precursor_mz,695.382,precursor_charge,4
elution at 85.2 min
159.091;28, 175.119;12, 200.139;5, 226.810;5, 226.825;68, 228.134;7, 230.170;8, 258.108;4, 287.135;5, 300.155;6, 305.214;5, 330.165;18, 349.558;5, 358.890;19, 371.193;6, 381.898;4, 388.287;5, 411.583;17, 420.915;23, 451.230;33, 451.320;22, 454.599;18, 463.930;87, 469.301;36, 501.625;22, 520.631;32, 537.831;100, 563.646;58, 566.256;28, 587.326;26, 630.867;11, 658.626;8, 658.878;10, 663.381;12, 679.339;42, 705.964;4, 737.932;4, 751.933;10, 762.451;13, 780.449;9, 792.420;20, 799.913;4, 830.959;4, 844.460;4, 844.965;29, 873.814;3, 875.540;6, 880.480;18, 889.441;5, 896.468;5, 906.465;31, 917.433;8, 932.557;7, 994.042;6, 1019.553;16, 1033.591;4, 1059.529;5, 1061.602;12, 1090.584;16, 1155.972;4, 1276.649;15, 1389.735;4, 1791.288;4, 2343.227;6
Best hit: [+304.2071]-AK[+304.2071]EHWELGEALNIIDFER
Assignment confidence: 0.99
PTMs: a TMTpro tag on the N-terminus and a TMTpro tag on K2 | Chemical formula: C114[13C]14H198N28[15N]4O36 | Matched intensity: 72% | Cleavages seen: 14 of 17 | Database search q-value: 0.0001 | Species: Bdellovibrio bacteriovorus | Residues the ladder does not order: A1-E3, F16-E17
Fragment annotation: imm W 159.091, y1 175.119, int(LN-CO) 200.139, int(LN) 228.134, int(GEA) 258.108, y2-NH3 287.135, int(ELG) 300.155, cleaved tag 305.214, b4+++ 358.890, int(LGEA) 371.193, b5+++ 420.915, y3 451.230, b6+++ 463.930, b3++ 469.301, b7+++ 501.625, b8+++ 520.631, b4++ 537.831, b9+++ 563.646, y4 566.256, b10+++ 587.326, b5++ 630.867, y5 679.339, b7++ 751.933, b8++ 780.449, y6 792.420, b9++ 844.965, b10++ 880.480, y7-NH3 889.441, y7 906.465, b12++ 994.042, y8 1019.553, y9 1090.584, y11 1276.649, y12 1389.735

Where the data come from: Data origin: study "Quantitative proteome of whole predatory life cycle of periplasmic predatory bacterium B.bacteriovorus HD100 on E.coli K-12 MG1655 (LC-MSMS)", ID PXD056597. Sample from Bdellovibrio bacteriovorus HD100. Digestion of the proteins employed trypsin. Run on Orbitrap Fusion Lumos.